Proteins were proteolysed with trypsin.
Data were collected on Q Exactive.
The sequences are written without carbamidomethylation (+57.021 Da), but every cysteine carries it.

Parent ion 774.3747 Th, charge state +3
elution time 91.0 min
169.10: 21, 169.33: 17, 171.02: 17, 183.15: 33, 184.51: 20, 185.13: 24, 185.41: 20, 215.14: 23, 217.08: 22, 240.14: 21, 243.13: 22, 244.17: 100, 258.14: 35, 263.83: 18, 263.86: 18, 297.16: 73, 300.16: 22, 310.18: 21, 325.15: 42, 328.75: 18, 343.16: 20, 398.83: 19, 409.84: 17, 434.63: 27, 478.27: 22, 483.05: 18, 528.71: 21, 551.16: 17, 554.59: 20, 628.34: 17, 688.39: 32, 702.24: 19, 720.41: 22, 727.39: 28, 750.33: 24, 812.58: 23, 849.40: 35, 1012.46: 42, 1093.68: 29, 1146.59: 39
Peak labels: 1012.46 b8 | 1146.59 y10 | 258.14 y2-H2O | 849.40 b7 | 688.39 y6 | 750.33 b6
What it could be:
1. KYDVDEVYYTDEIAEVLEK, probability 90%
Modifications: none; Molecular formula: C105H157N21O38; Error: +1.0 ppm; Explained intensity: 19%; Bonds covered: 5 of 18